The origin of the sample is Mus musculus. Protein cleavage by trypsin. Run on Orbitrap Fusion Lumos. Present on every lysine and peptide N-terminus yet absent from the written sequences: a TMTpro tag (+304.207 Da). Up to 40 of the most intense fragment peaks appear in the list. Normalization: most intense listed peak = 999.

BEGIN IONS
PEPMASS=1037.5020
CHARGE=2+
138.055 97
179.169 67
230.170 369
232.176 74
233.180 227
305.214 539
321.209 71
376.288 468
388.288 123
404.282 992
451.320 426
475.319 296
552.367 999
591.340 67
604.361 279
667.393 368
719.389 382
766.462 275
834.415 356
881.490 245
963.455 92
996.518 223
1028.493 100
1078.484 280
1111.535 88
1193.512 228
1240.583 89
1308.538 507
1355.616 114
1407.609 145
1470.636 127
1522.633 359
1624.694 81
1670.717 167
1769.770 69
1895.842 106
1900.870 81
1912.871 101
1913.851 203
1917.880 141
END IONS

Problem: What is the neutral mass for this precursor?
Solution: The value is 2072.989 Da, the product of (m/z − 1.00728) and 2.

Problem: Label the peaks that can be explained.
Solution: 451.320 (y1+ +K), 552.367 (y2+ +T), 667.393 (y3+ +D), 766.462 (y4+ +V), 881.490 (y5+ +D), 996.518 (y6+ +D), 1111.535 (y7+ +D), 1240.583 (y8+ +E), 1355.616 (y9+ +D), 1470.636 (y10+ +D), 1670.717 (y12+ +AE), 404.282 (b1+ +V), 475.319 (b2+ +A), 604.361 (b3+ +E), 719.389 (b4+ +D), 834.415 (b5+ +D), 963.455 (b6+ +E), 1078.484 (b7+ +D), 1193.512 (b8+ +D), 1308.538 (b9+ +D), 1407.609 (b10+ +V), 1522.633 (b11+ +D), 376.288 (a1+), 1028.493 (p-H2O++), 305.214 (cleaved tag)

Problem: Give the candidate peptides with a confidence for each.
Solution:
1. VAEDDEDDDVDTK [confident, 99%]

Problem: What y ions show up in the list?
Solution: y1, y2, y3, y4, y5, y6, y7, y8, y9, y10 and y12.

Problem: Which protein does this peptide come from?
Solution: Prothymosin alpha (Ptma, P26350), residues 91 to 103 (not unique: other genes encoding it, 1).